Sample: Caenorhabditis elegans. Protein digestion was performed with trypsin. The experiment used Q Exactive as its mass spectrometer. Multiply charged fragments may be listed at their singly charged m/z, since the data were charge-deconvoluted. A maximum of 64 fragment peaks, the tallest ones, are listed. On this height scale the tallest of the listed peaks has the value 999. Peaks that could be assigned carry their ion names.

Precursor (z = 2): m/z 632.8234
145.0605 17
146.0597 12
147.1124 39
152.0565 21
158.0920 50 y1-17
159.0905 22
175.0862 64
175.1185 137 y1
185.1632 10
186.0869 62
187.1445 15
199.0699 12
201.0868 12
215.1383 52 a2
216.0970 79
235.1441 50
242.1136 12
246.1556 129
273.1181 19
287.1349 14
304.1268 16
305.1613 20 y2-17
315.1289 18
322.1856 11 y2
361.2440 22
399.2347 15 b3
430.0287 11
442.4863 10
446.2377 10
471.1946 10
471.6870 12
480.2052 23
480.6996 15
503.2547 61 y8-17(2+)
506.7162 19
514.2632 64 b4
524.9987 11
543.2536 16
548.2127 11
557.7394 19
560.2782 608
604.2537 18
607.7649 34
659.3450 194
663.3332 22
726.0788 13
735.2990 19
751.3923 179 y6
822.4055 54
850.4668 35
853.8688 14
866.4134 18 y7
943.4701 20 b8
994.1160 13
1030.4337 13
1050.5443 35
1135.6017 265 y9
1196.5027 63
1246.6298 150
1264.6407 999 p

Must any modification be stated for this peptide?
No, none to report.

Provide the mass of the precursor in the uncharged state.
1263.632 Da; that is (m/z − 1.00728) times 2.

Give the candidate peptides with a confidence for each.
1. EIRDPNAFFR [95%]

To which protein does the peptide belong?
RRM domain-containing protein (sup-46, Q9XVS2), residues 120 to 129.

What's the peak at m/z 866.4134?
For m/z 866.4134, the assignment is y7: the last 7 residues (DPNAFFR), charge 1+.

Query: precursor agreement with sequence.
The mass error is -3.0 ppm, as the calculated m/z is 632.8253.

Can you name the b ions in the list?
b3, b4 and b8.